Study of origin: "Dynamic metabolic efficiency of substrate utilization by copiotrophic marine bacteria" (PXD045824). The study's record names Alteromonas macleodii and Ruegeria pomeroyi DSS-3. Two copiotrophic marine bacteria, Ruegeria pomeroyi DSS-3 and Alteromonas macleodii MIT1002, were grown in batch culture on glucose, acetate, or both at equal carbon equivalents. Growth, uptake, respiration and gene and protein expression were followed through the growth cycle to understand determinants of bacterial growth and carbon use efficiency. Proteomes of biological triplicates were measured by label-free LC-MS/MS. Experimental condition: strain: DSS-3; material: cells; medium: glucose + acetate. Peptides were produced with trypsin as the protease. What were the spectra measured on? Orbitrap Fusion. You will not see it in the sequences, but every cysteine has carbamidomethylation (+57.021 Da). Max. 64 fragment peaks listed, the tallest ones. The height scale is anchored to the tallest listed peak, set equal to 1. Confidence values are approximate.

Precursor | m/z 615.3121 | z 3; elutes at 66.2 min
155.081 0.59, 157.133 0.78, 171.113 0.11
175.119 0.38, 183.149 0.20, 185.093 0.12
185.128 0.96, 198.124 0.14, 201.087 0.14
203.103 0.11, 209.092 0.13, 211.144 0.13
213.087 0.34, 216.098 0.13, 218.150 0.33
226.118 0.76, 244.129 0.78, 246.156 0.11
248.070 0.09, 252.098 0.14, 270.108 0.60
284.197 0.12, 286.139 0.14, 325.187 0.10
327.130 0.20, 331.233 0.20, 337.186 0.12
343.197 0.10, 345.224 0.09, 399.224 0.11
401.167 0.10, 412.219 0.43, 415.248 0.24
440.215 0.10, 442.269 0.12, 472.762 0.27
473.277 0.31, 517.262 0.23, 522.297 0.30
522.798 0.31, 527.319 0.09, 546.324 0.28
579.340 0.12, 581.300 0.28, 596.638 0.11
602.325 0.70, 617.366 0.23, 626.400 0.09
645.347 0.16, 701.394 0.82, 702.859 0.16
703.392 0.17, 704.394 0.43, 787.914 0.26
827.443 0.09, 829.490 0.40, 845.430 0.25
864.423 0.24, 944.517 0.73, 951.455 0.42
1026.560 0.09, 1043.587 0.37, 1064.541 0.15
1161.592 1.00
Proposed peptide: GPDGIDKPLSCSASQLAK - very high, 99%
Calculated mass: 1842.9146 Da | Precursor mass error: -0.1 ppm | Bond coverage: 14 of 17 | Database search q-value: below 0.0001 | From protein: DNA helicase RecQ (recQ, Q5LWQ8) | Position in protein: 626-643 | Taxon: Ruegeria pomeroyi | Measured neutral mass: 1842.914 Da | Stretches of unproven order: G1-P2, S14-Q15, A17-K18
Peak assignments: 155.081 (b2+) | 218.150 (y2+) | 252.098 (b3-H2O+) | 270.108 (b3+) | 286.139 (int(DGI)) | 327.130 (b4+) | 331.233 (y3+) | 401.167 (int(DGID)) | 412.219 (a5+) | 440.215 (b5+) | 442.269 (y4-NH3+) | 546.324 (y5+) | 581.300 (y11++) | 617.366 (y6+) | 645.347 (y12++) | 702.859 (y13++) | 704.394 (y7+) | 787.914 (y15++) | 845.430 (y16++) | 864.423 (y8+) | 951.455 (y9+) | 1064.541 (y10+) | 1161.592 (y11+)
Probably co-isolated: ALVDKVEQVAR (2+, m/z 614.36): 175.119 (y1+) | 185.128 (b2+) | 246.156 (y2+) | 284.197 (b3+) | 345.224 (y3+) | 399.224 (b4+) | 527.319 (b5+) | 602.325 (y5+) | 701.394 (y6+) | 829.490 (y7+) | 944.517 (y8+) | 1043.587 (y9+)